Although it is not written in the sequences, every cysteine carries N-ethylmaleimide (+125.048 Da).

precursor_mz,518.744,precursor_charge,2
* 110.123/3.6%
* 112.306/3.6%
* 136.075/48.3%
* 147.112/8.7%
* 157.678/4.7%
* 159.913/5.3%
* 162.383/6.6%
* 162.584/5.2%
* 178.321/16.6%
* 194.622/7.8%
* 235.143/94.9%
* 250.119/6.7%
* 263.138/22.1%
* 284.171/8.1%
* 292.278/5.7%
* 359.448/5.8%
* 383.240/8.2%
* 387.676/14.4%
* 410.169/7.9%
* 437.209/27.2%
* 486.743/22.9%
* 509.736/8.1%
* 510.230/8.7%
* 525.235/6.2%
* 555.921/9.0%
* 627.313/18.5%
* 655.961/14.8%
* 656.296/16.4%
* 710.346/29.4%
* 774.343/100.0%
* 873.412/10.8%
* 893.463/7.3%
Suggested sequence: YVM(ox)EDVHK
Probability correct: 95%
Lower-ranked matches: none close
Mods: oxidation on M3 | Elemental formula: C45H69N11O15S | Precursor neutral mass: 1035.473 Da
Assigned peaks: y1+ (147.11), y2+ (284.17), y3+ (383.24), y5+ (627.31), y6+ (774.34), y6++ (387.68), y7+ (873.41), y7++ (437.21), b2+ (263.14), b3+ (410.17), y6-CH4SO+ (710.35), a2+ (235.14), prec-CH4SO++ (486.74), prec-H2O++ (509.74), prec-NH3++ (510.23), imm(Y) (136.08)

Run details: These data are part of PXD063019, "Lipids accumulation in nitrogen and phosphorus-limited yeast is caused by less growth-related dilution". The study covers Yarrowia lipolytica and Rhodotorula toruloides. Conditions of this sample: strain: IFO0880; material: cells; method: label-free data-dependent acquisition, Orbitrap Fusion Lumos. Digestion was done with trypsin. Dissociation method: HCD.